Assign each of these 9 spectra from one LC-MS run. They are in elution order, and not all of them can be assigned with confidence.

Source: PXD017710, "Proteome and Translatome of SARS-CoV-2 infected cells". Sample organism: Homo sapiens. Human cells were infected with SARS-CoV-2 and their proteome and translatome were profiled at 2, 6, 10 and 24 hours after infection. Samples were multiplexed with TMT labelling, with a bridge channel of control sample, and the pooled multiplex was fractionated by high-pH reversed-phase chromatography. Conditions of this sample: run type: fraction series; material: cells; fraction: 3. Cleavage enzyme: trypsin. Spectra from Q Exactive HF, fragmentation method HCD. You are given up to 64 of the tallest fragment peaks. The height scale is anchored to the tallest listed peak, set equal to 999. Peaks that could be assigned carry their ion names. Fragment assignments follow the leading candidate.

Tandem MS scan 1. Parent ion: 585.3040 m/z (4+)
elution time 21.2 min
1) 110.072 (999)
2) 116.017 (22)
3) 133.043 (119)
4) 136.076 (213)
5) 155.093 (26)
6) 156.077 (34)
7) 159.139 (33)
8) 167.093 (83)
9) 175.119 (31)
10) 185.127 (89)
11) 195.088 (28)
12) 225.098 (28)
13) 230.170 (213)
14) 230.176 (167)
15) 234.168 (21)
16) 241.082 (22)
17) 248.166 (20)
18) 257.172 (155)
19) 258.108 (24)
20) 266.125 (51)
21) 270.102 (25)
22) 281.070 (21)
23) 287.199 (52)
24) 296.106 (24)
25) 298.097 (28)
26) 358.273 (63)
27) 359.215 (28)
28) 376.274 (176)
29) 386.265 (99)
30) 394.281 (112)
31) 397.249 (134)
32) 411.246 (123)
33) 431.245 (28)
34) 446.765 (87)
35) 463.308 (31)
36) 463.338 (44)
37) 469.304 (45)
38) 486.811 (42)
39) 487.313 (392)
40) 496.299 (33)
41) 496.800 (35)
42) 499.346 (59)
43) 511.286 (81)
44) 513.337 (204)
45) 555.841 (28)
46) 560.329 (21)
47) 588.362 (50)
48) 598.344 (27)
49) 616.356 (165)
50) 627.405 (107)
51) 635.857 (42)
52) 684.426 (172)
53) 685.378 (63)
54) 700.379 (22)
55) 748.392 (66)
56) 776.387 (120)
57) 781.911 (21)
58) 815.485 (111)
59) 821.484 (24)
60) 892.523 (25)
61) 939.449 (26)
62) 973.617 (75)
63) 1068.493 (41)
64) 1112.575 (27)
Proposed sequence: no peptide assigned

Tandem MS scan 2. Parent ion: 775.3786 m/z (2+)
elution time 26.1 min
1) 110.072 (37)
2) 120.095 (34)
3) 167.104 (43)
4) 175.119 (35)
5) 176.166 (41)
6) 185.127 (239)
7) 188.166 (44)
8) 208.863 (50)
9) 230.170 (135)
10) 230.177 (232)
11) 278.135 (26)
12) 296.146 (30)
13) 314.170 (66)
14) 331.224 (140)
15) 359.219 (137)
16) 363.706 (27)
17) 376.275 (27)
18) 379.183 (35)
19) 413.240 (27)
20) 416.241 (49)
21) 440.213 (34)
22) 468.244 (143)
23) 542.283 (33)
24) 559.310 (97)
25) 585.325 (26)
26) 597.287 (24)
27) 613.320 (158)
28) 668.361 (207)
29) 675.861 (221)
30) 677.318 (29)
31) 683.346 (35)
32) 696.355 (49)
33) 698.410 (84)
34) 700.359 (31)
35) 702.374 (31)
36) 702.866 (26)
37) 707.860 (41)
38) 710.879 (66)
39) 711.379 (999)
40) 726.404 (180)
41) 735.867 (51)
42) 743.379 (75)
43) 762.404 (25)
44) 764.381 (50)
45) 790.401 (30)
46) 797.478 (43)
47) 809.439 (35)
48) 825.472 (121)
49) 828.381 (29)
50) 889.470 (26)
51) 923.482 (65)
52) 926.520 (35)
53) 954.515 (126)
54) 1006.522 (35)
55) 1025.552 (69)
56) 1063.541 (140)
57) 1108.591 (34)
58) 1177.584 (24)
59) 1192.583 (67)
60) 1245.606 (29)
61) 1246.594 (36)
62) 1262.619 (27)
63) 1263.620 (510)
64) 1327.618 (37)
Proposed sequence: no confident match

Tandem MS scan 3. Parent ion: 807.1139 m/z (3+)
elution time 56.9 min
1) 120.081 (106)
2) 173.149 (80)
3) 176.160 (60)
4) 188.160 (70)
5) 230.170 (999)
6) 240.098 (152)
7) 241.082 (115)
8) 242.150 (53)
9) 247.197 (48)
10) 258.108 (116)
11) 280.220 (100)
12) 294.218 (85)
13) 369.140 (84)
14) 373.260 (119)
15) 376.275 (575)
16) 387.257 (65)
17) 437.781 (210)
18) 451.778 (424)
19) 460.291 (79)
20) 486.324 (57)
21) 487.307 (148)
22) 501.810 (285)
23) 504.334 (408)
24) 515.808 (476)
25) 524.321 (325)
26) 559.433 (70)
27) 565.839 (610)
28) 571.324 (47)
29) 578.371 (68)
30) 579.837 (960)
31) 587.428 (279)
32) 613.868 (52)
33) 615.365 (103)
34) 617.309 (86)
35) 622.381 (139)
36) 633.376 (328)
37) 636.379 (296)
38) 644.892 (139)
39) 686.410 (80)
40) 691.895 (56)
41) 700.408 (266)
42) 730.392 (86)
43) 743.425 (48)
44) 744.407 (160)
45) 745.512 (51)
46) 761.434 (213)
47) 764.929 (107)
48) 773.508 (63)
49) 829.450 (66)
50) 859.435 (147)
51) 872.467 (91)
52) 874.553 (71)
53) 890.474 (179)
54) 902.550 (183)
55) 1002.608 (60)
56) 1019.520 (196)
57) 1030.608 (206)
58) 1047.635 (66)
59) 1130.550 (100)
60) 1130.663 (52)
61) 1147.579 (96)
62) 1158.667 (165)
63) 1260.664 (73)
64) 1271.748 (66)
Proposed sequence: not identified

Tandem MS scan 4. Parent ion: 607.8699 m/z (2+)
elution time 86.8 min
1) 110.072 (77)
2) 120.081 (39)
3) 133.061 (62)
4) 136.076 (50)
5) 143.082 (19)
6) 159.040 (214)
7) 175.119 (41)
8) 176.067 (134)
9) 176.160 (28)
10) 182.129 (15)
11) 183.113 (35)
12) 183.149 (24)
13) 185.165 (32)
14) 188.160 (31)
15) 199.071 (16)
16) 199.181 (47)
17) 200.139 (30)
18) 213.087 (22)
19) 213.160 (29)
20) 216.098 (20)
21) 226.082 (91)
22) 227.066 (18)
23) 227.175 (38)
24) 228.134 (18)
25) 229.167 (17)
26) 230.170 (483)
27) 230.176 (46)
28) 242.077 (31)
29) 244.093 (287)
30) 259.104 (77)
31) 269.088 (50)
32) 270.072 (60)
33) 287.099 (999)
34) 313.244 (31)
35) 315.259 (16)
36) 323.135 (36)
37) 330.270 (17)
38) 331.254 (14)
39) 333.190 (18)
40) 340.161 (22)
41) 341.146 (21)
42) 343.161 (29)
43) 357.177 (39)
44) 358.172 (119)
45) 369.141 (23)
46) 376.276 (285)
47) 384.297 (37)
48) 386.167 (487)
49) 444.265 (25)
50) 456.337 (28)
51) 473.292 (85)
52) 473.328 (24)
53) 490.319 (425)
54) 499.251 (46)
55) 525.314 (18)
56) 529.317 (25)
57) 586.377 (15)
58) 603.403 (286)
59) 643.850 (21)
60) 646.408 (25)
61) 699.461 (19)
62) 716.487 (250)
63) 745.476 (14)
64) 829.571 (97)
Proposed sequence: no reliable match

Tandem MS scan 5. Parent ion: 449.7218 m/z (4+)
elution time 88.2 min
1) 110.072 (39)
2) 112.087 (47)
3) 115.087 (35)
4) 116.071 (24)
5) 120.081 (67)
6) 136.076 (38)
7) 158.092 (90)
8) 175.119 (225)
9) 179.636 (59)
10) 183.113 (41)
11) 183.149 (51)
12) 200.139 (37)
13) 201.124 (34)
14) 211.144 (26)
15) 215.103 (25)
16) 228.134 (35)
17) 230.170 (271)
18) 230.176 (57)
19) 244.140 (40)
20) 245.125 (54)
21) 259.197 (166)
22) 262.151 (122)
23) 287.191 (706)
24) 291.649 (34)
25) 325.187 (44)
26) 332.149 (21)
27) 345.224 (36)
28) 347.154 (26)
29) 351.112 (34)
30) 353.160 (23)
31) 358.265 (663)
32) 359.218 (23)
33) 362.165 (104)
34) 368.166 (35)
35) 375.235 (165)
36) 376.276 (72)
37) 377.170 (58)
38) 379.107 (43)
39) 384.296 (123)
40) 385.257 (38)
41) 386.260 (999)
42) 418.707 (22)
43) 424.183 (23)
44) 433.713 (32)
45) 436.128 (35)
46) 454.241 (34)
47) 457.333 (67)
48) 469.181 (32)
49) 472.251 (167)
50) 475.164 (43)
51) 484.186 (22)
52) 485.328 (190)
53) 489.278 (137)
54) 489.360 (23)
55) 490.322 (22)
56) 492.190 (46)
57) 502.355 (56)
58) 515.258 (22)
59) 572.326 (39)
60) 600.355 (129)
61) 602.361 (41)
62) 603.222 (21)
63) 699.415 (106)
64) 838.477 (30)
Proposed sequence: none found

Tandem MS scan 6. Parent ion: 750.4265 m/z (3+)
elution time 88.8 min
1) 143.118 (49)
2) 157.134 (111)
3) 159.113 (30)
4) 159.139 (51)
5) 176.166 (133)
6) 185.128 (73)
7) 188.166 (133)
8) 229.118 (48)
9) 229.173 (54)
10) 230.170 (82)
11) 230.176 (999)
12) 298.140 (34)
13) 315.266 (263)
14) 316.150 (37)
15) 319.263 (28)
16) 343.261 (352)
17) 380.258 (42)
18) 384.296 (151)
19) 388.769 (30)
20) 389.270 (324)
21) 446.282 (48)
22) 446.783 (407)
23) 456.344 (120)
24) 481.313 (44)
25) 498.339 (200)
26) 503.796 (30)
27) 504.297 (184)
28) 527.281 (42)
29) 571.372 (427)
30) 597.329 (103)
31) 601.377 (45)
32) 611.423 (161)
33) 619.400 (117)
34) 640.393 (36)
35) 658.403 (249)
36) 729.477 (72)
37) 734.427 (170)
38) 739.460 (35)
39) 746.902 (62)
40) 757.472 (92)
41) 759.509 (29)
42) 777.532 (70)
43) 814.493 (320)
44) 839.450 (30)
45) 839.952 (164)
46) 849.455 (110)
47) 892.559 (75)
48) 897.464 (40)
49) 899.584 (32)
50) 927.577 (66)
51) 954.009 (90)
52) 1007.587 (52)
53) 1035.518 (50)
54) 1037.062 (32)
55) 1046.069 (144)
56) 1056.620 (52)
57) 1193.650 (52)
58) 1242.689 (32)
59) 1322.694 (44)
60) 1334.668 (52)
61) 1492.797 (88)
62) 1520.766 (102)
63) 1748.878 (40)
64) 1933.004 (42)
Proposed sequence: unidentified

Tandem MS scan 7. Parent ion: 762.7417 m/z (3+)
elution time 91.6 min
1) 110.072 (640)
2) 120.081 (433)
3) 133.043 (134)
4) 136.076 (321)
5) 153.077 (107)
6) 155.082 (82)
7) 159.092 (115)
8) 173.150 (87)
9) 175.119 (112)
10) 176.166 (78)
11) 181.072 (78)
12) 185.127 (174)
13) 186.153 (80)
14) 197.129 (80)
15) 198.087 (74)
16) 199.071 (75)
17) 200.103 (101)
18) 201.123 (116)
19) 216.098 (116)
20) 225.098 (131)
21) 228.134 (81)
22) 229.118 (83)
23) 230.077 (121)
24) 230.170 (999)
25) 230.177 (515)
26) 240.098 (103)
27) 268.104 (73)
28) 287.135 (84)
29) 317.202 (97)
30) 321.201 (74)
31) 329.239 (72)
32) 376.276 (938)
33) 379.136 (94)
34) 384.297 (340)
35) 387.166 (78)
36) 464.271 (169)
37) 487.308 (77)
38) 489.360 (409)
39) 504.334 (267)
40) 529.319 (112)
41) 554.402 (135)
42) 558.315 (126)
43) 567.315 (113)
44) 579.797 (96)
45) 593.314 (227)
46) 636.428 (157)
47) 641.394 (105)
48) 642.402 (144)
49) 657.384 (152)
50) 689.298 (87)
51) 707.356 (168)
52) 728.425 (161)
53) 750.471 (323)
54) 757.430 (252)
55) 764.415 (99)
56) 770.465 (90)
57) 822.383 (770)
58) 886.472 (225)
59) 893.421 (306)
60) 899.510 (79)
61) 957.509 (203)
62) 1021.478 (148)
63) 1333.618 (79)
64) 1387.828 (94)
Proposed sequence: not identified

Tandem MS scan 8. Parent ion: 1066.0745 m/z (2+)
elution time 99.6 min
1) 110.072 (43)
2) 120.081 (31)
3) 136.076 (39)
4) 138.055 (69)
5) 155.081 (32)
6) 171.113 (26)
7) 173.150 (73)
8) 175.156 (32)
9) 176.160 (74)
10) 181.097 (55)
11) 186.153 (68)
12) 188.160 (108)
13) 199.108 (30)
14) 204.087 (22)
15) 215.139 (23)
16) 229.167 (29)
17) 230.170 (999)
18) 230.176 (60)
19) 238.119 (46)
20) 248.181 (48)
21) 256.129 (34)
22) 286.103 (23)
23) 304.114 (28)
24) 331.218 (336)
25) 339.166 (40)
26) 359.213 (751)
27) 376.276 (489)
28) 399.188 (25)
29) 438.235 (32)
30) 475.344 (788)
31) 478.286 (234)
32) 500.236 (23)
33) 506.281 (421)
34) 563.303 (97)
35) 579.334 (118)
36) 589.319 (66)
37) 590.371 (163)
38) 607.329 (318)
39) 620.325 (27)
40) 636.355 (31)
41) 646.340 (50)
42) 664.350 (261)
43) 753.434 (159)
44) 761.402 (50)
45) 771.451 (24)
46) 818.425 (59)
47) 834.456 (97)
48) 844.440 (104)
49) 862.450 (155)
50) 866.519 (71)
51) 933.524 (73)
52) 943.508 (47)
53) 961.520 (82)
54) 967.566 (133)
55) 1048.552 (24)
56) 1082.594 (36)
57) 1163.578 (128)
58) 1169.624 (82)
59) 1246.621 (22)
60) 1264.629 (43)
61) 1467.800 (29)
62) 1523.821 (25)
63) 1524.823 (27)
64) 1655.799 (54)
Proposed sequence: unknown

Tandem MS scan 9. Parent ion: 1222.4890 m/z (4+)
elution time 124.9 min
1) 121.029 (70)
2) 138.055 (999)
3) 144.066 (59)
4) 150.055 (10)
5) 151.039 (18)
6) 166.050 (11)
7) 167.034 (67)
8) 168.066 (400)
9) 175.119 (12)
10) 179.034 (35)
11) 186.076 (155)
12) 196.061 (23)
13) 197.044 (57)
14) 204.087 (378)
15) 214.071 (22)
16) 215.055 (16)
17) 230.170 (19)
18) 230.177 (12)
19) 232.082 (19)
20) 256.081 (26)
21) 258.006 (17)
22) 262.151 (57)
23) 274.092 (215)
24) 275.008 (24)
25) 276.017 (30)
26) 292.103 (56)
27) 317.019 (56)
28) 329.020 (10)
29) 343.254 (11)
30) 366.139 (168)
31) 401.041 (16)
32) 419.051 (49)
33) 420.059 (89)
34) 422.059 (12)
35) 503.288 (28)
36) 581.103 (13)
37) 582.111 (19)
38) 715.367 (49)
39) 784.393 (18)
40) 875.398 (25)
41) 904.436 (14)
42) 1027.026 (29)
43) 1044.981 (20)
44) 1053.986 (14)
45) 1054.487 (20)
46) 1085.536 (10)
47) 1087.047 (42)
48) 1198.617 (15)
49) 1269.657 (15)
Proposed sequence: no confident match